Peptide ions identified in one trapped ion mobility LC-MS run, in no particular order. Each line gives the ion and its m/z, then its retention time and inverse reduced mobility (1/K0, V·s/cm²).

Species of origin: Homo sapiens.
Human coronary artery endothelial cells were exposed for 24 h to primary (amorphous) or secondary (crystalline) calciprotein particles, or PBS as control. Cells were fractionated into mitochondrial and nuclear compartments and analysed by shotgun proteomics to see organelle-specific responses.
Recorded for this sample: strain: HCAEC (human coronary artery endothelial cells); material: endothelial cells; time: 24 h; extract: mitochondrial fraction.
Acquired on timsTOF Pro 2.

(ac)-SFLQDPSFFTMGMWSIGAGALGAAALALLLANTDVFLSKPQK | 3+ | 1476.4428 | 54.8 min | 1.359
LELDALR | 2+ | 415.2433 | 25.0 min | 0.770
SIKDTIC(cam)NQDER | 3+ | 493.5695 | 10.8 min | 0.766
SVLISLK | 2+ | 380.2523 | 24.0 min | 0.748
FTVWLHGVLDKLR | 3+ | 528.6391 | 40.5 min | 0.812
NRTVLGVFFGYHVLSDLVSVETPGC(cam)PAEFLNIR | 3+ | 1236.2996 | 54.1 min | 1.298
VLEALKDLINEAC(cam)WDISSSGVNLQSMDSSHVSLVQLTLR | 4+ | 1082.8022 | 53.1 min | 1.259
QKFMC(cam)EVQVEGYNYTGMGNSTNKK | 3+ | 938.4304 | 25.4 min | 1.105
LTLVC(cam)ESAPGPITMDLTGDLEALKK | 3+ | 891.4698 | 48.3 min | 1.014
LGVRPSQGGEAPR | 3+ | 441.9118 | 9.0 min | 0.763
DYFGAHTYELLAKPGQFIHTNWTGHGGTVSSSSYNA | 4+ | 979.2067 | 42.8 min | 1.076
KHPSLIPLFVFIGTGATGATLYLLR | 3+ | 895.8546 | 52.9 min | 1.004
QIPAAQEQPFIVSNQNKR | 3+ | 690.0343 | 21.8 min | 0.953
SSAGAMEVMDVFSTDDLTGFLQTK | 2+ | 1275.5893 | 52.3 min | 1.330
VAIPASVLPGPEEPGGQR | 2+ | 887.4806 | 34.3 min | 1.068
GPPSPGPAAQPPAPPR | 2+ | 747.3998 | 16.5 min | 0.983
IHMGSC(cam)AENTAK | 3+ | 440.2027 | 7.8 min | 0.754
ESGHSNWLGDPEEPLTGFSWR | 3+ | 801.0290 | 43.7 min | 0.905
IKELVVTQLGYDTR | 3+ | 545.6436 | 27.9 min | 0.845
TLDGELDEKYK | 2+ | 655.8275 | 14.3 min | 0.978
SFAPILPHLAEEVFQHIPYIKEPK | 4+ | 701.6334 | 51.1 min | 0.918
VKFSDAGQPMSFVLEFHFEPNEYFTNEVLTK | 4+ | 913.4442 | 51.0 min | 1.068
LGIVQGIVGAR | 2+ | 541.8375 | 30.5 min | 0.872
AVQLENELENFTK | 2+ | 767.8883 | 37.0 min | 1.013
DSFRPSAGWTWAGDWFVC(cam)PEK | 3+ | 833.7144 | 48.8 min | 0.965
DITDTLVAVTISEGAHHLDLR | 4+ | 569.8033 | 48.1 min | 0.883
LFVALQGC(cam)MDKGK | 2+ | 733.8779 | 24.5 min | 1.049
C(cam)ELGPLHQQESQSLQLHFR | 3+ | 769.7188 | 28.2 min | 0.991
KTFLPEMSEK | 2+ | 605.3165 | 18.3 min | 0.934
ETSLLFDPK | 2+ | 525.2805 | 28.0 min | 0.866
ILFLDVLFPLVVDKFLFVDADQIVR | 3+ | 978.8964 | 54.6 min | 1.089
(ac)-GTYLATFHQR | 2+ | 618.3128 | 23.4 min | 0.944
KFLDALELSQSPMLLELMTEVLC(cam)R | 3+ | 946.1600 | 54.5 min | 1.025
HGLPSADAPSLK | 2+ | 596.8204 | 15.0 min | 0.927
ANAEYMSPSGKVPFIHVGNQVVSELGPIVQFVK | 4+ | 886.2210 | 50.3 min | 1.103
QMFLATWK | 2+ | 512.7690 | 32.5 min | 0.835
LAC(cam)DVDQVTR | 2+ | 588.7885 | 13.9 min | 0.875
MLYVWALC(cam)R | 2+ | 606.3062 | 41.1 min | 0.909
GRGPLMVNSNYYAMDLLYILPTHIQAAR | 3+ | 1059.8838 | 50.7 min | 1.202
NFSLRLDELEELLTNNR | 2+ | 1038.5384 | 50.9 min | 1.207
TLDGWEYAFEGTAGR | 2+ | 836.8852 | 39.5 min | 1.055